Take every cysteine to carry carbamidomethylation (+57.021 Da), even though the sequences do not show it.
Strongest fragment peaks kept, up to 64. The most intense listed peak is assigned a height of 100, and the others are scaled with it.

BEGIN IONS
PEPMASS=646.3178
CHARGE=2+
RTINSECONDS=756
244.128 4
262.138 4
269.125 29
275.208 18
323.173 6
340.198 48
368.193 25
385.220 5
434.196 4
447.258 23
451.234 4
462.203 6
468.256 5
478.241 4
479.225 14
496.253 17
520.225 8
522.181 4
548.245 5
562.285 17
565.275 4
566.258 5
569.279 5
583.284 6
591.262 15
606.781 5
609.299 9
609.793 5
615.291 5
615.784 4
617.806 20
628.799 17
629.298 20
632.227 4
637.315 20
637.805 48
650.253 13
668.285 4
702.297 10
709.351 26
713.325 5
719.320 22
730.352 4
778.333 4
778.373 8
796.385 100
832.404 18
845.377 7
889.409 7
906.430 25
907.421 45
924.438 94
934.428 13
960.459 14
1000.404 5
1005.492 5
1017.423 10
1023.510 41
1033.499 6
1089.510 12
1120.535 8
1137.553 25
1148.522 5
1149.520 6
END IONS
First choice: GPNVQSFDGDKK (secure, 99%)
PTMs: none; Molecular formula: C55H86N16O20; Monoisotopic mass: 1290.6204 Da; Share of listed intensity explained: 74%; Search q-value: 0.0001; Order taken from the database: G9-D10
Ions assigned:
y2: 275.208
y4: 447.258
y5: 562.285
y6: 709.351
y7: 796.385
y8: 924.438
y9: 1023.510
y10: 1137.553
y10^2: 569.279
y11^2: 617.806
b3: 269.125
b4: 368.193
b5: 496.253
b6: 583.284
b7: 730.352
b8: 845.377
b10: 1017.423
y7-H2O: 778.373
y8-H2O: 906.430
y8-NH3: 907.421
y9-H2O: 1005.492
y10-NH3: 1120.535
y11-NH3^2: 609.299
b5-H2O: 478.241
b5-NH3: 479.225
b6-H2O: 565.275
b6-NH3: 566.258
b7-NH3: 713.325
b10-NH3: 1000.404
a4: 340.198
a5: 468.256
p-H2O^2: 637.315
p-NH3^2: 637.805
internal-DK: 244.128
Apparently also in the isolation window: TTEQLQAEEDK (2+, m/z 646.31): y2 262.138, y4 520.225, y5 591.262, y6 719.320, y7 832.404, y8 960.459, y9 1089.510

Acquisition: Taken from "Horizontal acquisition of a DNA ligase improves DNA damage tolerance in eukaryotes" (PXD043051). Sample species: Adineta vaga. Recorded for this sample: material: whole animal soluble protein extract. Protein digestion was performed with trypsin. Measured on timsTOF Pro.